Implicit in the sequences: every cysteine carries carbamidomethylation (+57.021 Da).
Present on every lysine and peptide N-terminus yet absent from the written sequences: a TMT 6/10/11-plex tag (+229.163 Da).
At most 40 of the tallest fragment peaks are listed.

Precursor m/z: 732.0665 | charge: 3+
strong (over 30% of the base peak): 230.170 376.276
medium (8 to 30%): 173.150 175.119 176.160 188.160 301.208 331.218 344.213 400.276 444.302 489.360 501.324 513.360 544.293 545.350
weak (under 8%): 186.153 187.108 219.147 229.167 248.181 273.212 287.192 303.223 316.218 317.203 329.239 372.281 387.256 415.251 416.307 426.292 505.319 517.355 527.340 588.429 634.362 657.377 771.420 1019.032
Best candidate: NAELNSSKEEEEK
How sure: near certain, 99%
Next best: n/a
Modified residues: only the fixed ones | Formula: C84[13C]12H159N20[15N]3O34 | Error: +2.0 ppm | Explained intensity: 40% | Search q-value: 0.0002
Annotated peaks:
y(1): 376.276
y(2): 505.319
y(3): 634.362
b(1): 344.213
b(2): 415.251
b(3): 544.293
b(4): 657.377
b(5): 771.420
a(1): 316.218
a(2): 387.256
cleaved tag: 230.170

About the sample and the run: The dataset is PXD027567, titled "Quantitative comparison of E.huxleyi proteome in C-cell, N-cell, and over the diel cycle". Species sampled: Emiliania huxleyi. Digest: trypsin. The spectra come from Q Exactive HF, and fragmentation was by HCD.